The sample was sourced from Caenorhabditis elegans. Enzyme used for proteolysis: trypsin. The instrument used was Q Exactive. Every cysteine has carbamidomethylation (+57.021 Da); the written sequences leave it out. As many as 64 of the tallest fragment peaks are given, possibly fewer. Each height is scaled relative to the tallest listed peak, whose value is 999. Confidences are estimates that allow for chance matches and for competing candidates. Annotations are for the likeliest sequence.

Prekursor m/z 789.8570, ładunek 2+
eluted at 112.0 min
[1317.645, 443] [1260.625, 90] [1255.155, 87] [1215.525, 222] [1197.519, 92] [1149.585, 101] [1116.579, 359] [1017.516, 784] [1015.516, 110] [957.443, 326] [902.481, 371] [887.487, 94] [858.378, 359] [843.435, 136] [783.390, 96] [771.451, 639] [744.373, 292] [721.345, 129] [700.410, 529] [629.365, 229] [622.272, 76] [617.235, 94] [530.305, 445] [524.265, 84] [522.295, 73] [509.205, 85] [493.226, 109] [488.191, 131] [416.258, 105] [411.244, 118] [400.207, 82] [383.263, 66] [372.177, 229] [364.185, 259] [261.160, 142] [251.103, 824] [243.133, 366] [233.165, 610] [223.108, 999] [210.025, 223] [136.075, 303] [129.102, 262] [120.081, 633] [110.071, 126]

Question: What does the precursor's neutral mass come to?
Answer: That works out to 1577.699 Da: (m/z − 1.00728) × 2.

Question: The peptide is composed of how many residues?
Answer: A total of 13 residues.

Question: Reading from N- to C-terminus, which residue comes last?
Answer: Serine (S)

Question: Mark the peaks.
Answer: y4+ (488.19), y5+ (617.24), y7+ (858.38), y8+ (957.44), y10+ (1215.53), b2+ (251.10), b3+ (364.19), b4+ (493.23), b5+ (622.27), b6+ (721.35), y10-H2O+ (1197.52), a2+ (223.11), internal LEE (372.18), immonium H (110.07), immonium Y (136.08)

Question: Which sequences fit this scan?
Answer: SYLEEVIQEHNMS
Estimated probability: 99%
Also possible: -

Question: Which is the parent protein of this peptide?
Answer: CHK kinase-like domain-containing protein (C29F7.2, O17621), residues 382 to 394.